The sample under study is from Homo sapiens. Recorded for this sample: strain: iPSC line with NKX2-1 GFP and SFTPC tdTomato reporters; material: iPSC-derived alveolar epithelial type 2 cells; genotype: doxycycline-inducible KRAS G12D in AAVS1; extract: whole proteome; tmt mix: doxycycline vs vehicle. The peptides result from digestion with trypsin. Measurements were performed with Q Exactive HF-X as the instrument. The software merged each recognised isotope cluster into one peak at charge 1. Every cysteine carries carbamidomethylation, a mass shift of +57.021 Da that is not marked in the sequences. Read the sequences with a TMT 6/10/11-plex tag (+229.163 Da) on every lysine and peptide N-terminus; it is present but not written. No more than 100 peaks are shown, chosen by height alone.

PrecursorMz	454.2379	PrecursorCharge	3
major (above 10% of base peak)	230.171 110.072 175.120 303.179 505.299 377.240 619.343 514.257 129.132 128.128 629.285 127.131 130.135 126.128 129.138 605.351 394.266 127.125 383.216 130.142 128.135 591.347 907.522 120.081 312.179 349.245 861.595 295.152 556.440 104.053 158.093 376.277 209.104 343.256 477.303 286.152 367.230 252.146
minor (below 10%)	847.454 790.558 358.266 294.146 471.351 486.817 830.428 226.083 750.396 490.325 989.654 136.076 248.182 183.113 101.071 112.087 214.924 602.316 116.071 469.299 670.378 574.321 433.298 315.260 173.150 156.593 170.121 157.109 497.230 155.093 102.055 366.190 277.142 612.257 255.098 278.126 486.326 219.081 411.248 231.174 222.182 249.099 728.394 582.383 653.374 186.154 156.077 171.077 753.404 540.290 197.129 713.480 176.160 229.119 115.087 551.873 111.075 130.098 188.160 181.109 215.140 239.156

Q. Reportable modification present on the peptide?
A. No reportable modification.

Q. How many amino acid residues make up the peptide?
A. The peptide is 9 residues long.

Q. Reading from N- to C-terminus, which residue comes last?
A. That is arginine (R).

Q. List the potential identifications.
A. FQNLDMAHR
How sure: confident

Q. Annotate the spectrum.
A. 101.071 is Imm-Q; 104.053 is Imm-M; 110.072 is Imm-H; 111.075 is Imm-H isotope; 112.087 is Imm-R-NH3; 120.081 is Imm-F; 126.128 is reporter; 127.125 is reporter; 127.131 is reporter; 128.128 is reporter; 128.135 is reporter; 129.132 is reporter; 129.138 is reporter; 130.135 is reporter; 130.142 is reporter; 156.593 is y2++; 157.109 is y1-H2O; 158.093 is y1-NH3; 175.120 is y1; 181.109 is internal AH-CO; 209.104 is internal AH; 229.119 is internal LD; 230.171 is whole tag; 231.174 is whole tag isotope; 295.152 is y2-NH3; 312.179 is y2; 349.245 is a1; 366.190 is y3-NH3; 377.240 is b1; 383.216 is y3; 477.303 is a2; 497.230 is y4-NH3; 505.299 is b2; 514.257 is y4; 591.347 is a3; 602.316 is b3-NH3; 612.257 is y5-NH3; 619.343 is b3; 629.285 is y5; 830.428 is b5-NH3; 847.454 is b5

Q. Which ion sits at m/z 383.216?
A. m/z 383.216, ion y3, the last 3 residues (AHR), charge 1+.

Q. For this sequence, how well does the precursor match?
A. Since the calculated m/z is 454.2380, the error works out to -0.1 ppm.

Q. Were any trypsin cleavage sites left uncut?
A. No missed cleavages.